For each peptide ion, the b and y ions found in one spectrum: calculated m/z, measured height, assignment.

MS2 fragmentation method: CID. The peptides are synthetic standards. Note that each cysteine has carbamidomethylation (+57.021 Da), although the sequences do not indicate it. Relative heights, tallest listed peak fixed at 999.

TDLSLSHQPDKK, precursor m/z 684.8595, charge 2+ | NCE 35
* 217.082 [31] b2+
* 275.208 [338] y2+
* 330.166 [46] b3+
* 417.198 [61] b4+
* 476.764 [46] y8++
* 487.287 [415] y4+
* 520.280 [123] y9++
* 530.282 [46] b5+
* 547.759 [154] b10++
* 576.822 [999] y10++
* 611.807 [246] b11++
* 615.346 [77] y5+
* 617.314 [15] b6+
* 634.336 [31] y11++
* 752.405 [169] y6+
* 754.373 [108] b7+
* 839.437 [400] y7+
* 882.432 [584] b8+
* 952.521 [138] y8+
* 979.484 [15] b9+
* 1039.553 [138] y9+
* 1094.511 [784] b10+
* 1222.606 [307] b11+

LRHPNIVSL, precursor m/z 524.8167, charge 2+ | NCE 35
* 219.134 [150] y2+
* 252.656 [40] b4++
* 270.192 [80] b2+
* 309.677 [80] b5++
* 318.202 [40] y3+
* 366.219 [500] b6++
* 390.224 [20] y7++
* 407.251 [170] b3+
* 415.753 [999] b7++
* 431.286 [10] y4+
* 459.269 [589] b8++
* 468.275 [100] y8++
* 545.329 [20] y5+
* 618.347 [50] b5+
* 642.382 [120] y6+
* 731.431 [190] b6+
* 779.441 [70] y7+
* 830.500 [330] b7+

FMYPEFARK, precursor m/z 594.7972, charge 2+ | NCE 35
* 279.116 [280] b2+
* 303.214 [10] y2+
* 374.251 [150] y3+
* 442.180 [120] b3+
* 455.743 [779] y7++
* 521.319 [150] y4+
* 521.744 [40] b8++
* 539.232 [10] b4+
* 650.362 [50] y5+
* 668.275 [10] b5+
* 747.415 [999] y6+
* 910.478 [270] y7+
* 1042.481 [30] b8+

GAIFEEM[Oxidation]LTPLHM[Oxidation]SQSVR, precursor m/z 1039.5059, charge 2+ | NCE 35
* 576.310 [103] y5+
* 647.304 [34] b6+
* 723.345 [138] y6+
* 780.879 [69] y13++
* 794.339 [69] b7+
* 795.371 [34] b14++
* 845.400 [34] y14++
* 860.404 [172] y7+
* 907.423 [103] b8+
* 918.935 [103] y15++
* 973.488 [34] y8+
* 975.477 [655] y16++
* 1008.471 [999] b9+
* 1010.995 [69] y17++
* 1070.541 [689] y9+
* 1171.589 [276] y10+
* 1284.673 [103] y11+
* 1355.666 [103] b12+
* 1431.708 [69] y12+

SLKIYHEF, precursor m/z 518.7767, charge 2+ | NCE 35
* 166.086 [60] y1+
* 201.123 [90] b2+
* 295.129 [50] y2+
* 329.218 [60] b3+
* 354.671 [30] y5++
* 371.716 [190] b6++
* 418.719 [599] y6++
* 432.188 [140] y3+
* 436.237 [999] b7++
* 442.302 [200] b4+
* 475.261 [60] y7++
* 595.251 [230] y4+
* 605.366 [80] b5+
* 708.335 [310] y5+
* 742.425 [320] b6+
* 836.430 [230] y6+
* 871.467 [60] b7+

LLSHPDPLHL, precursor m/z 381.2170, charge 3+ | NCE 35
* 226.137 [10] b4++
* 227.175 [170] b2+
* 332.177 [50] b6++
* 346.192 [200] y6++
* 414.722 [30] y7++
* 437.245 [30] b8++
* 451.266 [40] b4+
* 458.238 [999] y8++
* 479.298 [50] y4+
* 505.775 [90] b9++
* 514.780 [270] y9++
* 691.377 [50] y6+

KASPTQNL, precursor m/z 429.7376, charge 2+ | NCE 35
* 132.102 [110] y1+
* 200.139 [320] b2+
* 243.140 [30] b5++
* 246.145 [490] y2+
* 287.171 [909] b3+
* 364.190 [509] b7++
* 374.203 [90] y3+
* 384.224 [60] b4+
* 475.251 [60] y4+
* 485.272 [140] b5+
* 572.304 [999] y5+
* 613.330 [709] b6+
* 659.336 [280] y6+
* 727.373 [549] b7+
* 730.373 [20] y7+

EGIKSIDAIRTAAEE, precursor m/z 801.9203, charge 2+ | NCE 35
* 300.155 [20] b3+
* 348.140 [20] y3+
* 419.177 [10] y4+
* 428.250 [30] b4+
* 515.282 [50] b5+
* 520.225 [40] y5+
* 542.311 [30] b10++
* 592.835 [50] b11++
* 628.366 [220] b6+
* 652.346 [410] y12++
* 663.872 [180] b13++
* 676.326 [400] y6+
* 708.888 [90] y13++
* 728.394 [559] b14++
* 737.399 [270] y14++
* 743.393 [250] b7+
* 789.410 [110] y7+
* 814.430 [20] b8+
* 860.447 [859] y8+
* 927.515 [80] b9+
* 975.474 [619] y9+
* 1083.616 [100] b10+
* 1088.558 [400] y10+
* 1175.590 [999] y11+
* 1184.663 [20] b11+
* 1255.700 [40] b12+
* 1303.685 [80] y12+
* 1326.738 [40] b13+

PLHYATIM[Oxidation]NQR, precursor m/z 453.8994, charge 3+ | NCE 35
* 282.632 [150] y4++
* 291.655 [150] b5++
* 339.174 [250] y5++
* 342.179 [150] b6++
* 348.203 [100] b3+
* 389.697 [749] y6++
* 398.721 [250] b7++
* 417.220 [549] y3+
* 425.216 [50] y7++
* 472.239 [100] b8++
* 506.748 [50] y8++
* 564.256 [999] y4+
* 582.303 [100] b5+
* 677.340 [100] y5+
* 683.351 [250] b6+
* 778.388 [150] y6+
* 796.435 [100] b7+